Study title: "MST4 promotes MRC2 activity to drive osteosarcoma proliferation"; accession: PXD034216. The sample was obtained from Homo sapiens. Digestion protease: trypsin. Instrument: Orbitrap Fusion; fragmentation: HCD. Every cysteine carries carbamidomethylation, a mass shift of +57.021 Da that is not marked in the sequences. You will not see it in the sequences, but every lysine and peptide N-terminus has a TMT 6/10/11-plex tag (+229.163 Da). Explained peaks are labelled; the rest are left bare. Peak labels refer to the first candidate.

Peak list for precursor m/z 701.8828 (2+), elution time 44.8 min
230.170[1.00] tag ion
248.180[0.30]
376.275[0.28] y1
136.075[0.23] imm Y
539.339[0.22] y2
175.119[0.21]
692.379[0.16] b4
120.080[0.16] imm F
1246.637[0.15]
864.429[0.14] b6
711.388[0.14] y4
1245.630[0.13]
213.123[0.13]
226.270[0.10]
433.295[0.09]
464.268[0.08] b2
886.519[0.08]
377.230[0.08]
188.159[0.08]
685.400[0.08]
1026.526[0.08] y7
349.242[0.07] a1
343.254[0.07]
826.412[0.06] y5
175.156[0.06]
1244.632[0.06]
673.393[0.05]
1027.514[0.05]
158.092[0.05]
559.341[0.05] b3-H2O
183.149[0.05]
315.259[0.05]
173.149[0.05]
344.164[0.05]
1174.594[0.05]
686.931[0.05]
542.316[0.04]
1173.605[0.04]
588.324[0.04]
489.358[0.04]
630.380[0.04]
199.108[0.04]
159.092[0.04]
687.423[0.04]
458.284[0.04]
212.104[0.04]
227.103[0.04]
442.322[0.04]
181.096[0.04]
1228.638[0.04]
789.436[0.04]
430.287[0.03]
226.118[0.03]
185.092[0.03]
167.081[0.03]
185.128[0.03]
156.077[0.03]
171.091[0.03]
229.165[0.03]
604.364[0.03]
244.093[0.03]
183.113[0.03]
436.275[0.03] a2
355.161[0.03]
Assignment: FSLN(deam)GDYK
Confidence: firm
Other contenders: none
Mods: deamidation on N4; Elemental formula: C59[13C]8H101N11[15N]2O19; Calculated monoisotopic mass: 1401.7546 Da; Precursor mass error: -2.5 ppm; Matched intensity: 47%; Bonds covered: 6 of 7; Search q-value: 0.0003; Order not fixed by the main ion series: G5-D6